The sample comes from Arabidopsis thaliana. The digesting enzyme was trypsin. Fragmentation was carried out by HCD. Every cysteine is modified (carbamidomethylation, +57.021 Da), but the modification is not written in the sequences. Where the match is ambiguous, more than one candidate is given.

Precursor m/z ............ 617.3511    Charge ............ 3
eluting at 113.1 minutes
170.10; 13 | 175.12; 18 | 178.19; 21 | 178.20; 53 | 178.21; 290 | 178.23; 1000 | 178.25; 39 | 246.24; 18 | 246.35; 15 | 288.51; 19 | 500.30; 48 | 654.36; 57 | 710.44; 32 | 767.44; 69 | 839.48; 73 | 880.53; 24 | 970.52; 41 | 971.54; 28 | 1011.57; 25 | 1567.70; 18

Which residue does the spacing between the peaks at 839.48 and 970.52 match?
Measured gap 131.04 versus residue mass 131.04: a match to methionine (M).

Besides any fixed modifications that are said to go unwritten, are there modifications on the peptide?
No reportable modification.

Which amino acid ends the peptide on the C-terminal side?
Arginine, i.e. R.

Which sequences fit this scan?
{"RVIMPLEMILTSYKR": 0.99}

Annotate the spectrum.
| m/z | ion |
|---|---|
| 175.12 | y1 |
| 500.30 | b4 |
| 654.36 | y5 |
| 710.44 | b6 |
| 767.44 | y6 |
| 839.48 | b7 |
| 880.53 | y7 |
| 970.52 | b8 |
| 1011.57 | y8 |

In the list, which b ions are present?
b4, b6, b7 and b8.